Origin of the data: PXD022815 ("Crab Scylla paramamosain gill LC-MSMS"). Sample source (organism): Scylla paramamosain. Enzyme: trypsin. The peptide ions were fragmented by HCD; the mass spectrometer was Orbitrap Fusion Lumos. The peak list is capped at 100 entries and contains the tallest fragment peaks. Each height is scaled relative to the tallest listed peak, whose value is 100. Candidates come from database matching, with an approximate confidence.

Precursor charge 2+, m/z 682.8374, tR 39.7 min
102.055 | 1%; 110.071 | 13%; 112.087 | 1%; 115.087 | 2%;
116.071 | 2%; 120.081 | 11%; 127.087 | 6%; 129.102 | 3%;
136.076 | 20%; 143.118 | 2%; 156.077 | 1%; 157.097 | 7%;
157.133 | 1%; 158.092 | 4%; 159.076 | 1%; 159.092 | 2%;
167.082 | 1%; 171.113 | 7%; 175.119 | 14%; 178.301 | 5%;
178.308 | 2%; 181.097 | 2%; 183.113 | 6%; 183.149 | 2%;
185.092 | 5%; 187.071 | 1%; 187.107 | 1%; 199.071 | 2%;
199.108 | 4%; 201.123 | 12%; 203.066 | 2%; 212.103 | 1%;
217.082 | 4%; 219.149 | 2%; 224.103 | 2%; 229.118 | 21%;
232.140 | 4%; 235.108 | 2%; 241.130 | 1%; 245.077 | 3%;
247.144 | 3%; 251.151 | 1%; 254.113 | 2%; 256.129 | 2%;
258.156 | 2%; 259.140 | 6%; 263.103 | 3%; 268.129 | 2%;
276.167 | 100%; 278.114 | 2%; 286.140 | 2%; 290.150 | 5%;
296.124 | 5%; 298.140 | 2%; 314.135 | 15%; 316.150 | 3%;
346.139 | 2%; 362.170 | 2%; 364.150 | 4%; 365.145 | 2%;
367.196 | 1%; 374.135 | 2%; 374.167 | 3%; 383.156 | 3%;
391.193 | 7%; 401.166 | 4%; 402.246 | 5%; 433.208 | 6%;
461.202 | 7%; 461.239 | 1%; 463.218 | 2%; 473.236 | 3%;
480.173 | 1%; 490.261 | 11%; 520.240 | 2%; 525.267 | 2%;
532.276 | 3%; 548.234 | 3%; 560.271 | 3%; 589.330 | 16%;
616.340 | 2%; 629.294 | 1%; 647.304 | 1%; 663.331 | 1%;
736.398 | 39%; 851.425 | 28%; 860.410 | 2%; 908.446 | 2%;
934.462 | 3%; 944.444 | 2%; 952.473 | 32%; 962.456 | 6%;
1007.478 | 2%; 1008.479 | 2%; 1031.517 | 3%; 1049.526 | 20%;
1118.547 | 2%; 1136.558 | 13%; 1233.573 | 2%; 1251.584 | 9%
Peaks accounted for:
mz,ion
175.12,y1
276.17,y2
391.19,y3
490.26,y4
589.33,y5
736.40,y6
851.43,y7
952.47,y8
1049.53,y9
525.27,y9^2
1136.56,y10
1251.58,y11
229.12,b2
316.15,b3
158.09,y1-NH3
258.16,y2-H2O
259.14,y2-NH3
374.17,y3-NH3
473.24,y4-NH3
934.46,y8-H2O
1031.52,y9-H2O
1118.55,y10-H2O
560.27,y10-NH3^2
1233.57,y11-H2O
298.14,b3-H2O
201.12,a2
157.10,internal SP-CO
167.08,internal SP-H2O
171.11,internal PT-CO
181.10,internal PT-H2O
185.09,internal SP
199.07,internal TD-H2O
199.11,internal PT
203.07,internal DS
217.08,internal TD
219.15,internal FV-CO
235.11,internal DF-CO
247.14,internal FV
263.10,internal DF
268.13,internal SPT-H2O
286.14,internal SPT
296.12,internal PTD-H2O
314.14,internal PTD
346.14,internal TDF-H2O
362.17,internal DFV
364.15,internal TDF
401.17,internal DSPT
461.20,internal PTDF
461.24,internal DFVV
463.22,internal TDFV
112.09,immonium R-NH3
120.08,immonium F
Match: IDSPTDFVVDTR (prob. 99%)
Modified residues: none | Monoisotopic mass: 1363.6620 Da | Precursor error: -1.3 ppm | Explained intensity: 76% | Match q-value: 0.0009 | Protein's organism: Scylla paramamosain | Measured neutral mass: 1363.660 Da | Residues the ladder does not order: none